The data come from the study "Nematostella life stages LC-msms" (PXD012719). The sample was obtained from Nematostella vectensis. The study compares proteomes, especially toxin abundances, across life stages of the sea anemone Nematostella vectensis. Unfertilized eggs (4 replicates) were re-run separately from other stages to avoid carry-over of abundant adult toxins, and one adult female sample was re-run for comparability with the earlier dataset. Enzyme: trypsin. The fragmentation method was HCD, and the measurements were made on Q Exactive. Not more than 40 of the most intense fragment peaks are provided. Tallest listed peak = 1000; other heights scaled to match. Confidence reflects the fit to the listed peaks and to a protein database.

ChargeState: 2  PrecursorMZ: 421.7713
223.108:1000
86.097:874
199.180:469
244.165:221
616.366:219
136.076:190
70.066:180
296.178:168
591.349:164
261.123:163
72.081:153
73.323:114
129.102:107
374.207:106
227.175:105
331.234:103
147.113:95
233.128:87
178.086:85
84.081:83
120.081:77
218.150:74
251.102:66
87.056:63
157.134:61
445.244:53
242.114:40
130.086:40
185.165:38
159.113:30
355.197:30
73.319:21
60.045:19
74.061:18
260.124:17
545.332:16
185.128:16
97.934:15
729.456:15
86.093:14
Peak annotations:
imm. S	60.045
imm. P	70.066
imm. T	74.061
imm. K-17	84.081
imm. L/I	86.097
y1-18	129.102
y1-17	130.086
y1	147.113
internal IA-28	157.134
internal IA	185.128
a2	199.180
b2	227.175
internal AST-18	242.114
y2	244.165
internal AST	260.124
y5	545.332
y6	616.366
y7	729.456
Suggested sequence: LIASTLPK (99%)
Elemental formula: C39H71N9O11
Mass error: +0.9 ppm
Explained intensity: 48%
Bond coverage: 5 of 7
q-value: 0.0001
Protein's organism: Nematostella vectensis
Observed mass: 841.528 Da